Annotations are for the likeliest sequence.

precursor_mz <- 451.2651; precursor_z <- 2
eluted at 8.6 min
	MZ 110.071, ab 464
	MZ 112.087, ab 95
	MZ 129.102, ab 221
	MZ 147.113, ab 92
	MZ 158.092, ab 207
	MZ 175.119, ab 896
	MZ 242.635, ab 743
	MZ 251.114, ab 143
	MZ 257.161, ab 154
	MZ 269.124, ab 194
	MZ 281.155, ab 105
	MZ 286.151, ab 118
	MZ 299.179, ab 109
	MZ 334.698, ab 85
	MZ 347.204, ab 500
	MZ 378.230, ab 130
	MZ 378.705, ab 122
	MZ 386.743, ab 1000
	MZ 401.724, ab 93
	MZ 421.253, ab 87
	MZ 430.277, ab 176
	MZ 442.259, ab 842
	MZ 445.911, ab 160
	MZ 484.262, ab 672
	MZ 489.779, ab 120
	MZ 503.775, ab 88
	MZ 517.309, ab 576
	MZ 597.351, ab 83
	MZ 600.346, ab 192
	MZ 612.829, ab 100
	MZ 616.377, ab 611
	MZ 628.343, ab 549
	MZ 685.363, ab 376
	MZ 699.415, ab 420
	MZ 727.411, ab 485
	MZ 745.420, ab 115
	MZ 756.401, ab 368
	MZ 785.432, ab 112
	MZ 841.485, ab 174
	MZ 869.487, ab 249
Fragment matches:
ion	m/z
y1	175.119
y4	430.277
y5	517.309
y6	616.377
y7^2	386.743
b2	286.151
b6	628.343
b7	727.411
y1-NH3	158.092
y2-NH3	257.161
y7-NH3^2	378.230
b2-NH3	269.124
a6	600.346
a7	699.415
parent-H2O^2	442.259
imm. R-NH3	112.087
Assignment: ERVSGVVR (prob. 99%)
Modified residues: none
Calculated monoisotopic mass: 900.5141 Da
Precursor error: +1.7 ppm
Protein: Malate dehydrogenase (Oxaloacetate-decarboxylating) (NADP(+)) (Amuc_2106, B2UPN7)
Neutral mass: 900.516 Da

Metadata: Origin (species): Akkermansia muciniphila ATCC BAA-835. Sample details: strain: MucT (ATCC BAA-835); material: cells; medium: basal medium; treatment: vehicle control; time: 21 h. The protease here was trypsin. The instrument in this experiment was Orbitrap Exploris 480; ions were fragmented by HCD.